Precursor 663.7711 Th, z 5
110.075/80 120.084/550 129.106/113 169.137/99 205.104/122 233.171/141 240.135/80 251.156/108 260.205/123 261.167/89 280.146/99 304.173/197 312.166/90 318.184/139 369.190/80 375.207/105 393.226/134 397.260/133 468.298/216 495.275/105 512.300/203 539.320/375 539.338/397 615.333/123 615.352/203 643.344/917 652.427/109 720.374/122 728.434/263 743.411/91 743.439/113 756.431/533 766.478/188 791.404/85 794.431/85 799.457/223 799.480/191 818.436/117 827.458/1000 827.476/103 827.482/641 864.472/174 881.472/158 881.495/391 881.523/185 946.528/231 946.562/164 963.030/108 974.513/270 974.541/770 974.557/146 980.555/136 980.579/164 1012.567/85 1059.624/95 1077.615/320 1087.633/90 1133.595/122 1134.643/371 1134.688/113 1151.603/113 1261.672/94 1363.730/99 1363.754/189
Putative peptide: NGRLAMLAFLGFVAQKYATGAGPVDNLAAHLK, almost certain
Theoretical neutral mass: 3313.7758 Da
Precursor error: +13.1 ppm
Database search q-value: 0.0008
Source protein: Chlorophyll a-b binding protein, chloroplastic (LhcI-4, Q75VY7)
Neutral mass: 3313.819 Da
Peak identities: imm. H (110.075) | imm. F (120.084) | y2 (260.205) | int. AAH (280.146) | int. FLG (318.184) | int. GFVA (375.207) | int. LAAH (393.226) | y3 (397.260) | y4 (468.298) | b5-NH3 (495.275) | b5 (512.300) | y10^2 (539.320) | y5 (539.338) | b6 (643.344) | y6 (652.427) | a7 (728.434) | y22^3 (743.411) | b7 (756.431) | y7 (766.478) | b8 (827.458) | y8-NH3 (864.472) | y8 (881.495) | y19^2 (963.030) | b9 (974.541) | y9 (980.555) | y20^2 (1012.567) | y10-H2O (1059.624) | y10 (1077.615) | b10 (1087.633) | y11 (1134.643) | y14 (1363.730)

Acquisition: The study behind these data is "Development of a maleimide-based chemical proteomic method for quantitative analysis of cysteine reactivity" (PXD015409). Source species: Chlamydomonas reinhardtii. The protease used was trypsin. The peptides were measured on TripleTOF 5600.